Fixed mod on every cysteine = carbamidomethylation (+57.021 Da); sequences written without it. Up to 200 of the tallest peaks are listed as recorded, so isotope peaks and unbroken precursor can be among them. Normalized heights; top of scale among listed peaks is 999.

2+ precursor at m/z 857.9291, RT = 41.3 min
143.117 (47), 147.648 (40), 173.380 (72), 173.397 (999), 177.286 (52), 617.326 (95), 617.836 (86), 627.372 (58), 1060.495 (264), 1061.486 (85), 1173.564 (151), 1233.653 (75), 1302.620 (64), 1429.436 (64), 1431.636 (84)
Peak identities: 143.117 a2+, 1060.495 y10+, 1173.564 y11+, 1302.620 y12+, 1431.636 y13+
First choice: GILEEIGVDRDEADAL
Assignment confidence: 90%
PTMs: none; Theoretical neutral mass: 1713.8421 Da; Error: +0.9 ppm; Share of listed intensity explained: 27%; Bonds covered: 4 of 15; Source protein: E-cinnamoyl-CoA:R-phenyllactate CoA transferase (fldA, A0A0D8FU31); Species: Ferrimicrobium acidiphilum; Observed mass: 1713.844 Da; Termini: one end was not made by the enzyme; Order taken from the database: G1-L3, G7-L16

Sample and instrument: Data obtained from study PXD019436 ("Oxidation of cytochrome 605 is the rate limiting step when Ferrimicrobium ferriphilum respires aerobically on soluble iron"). Sampled organism(s): Ferrimicrobium acidiphilum DSM 19497. Sample conditions: run type: fraction series; strain: DSM 19497; material: cells; fraction: basic reverse phase fraction 05. The digesting enzyme was trypsin. The mass spectrometer used was Orbitrap Fusion, with HCD as the fragmentation method.